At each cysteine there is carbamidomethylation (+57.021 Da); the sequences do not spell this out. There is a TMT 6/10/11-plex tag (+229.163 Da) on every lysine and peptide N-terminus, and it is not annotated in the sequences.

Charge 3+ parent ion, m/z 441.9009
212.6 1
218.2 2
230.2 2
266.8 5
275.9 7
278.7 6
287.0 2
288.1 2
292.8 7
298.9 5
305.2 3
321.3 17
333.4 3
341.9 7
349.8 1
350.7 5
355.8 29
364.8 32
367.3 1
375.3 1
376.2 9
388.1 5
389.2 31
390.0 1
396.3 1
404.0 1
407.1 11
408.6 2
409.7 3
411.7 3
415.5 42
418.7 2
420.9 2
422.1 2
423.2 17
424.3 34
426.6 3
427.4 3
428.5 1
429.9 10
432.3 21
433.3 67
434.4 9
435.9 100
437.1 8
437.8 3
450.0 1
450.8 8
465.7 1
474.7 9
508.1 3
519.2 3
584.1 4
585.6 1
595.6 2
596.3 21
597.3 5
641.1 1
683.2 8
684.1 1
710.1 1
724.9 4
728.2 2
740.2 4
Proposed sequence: GHCGSYGK
Reliability: 99%
Alternative assignments: none
Monoisotopic mass: 1322.6807 Da
Intensity explained: 56%
Cleavages seen: 6 of 7
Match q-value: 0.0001
From protein: Contactin-associated protein-like 4 (Cntnap4, Q99P47)
Assigned peaks:
ion	m/z
p-H2O^3+	435.9
y2	433.3
b2	424.3
b5^2+	364.8
b5-H2O^2+	355.8
y3	596.3
b4^2+	321.3
y2 13C	434.4
y1	376.2
b7^2+	474.7
y6^2+	450.8
y3 13C	597.3
y7^2+	519.2

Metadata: The sample derives from Mus musculus. Peptides were produced with trypsin as the protease. Fragmentation type: CID. Fragment m/z values are accurate only to about 0.5.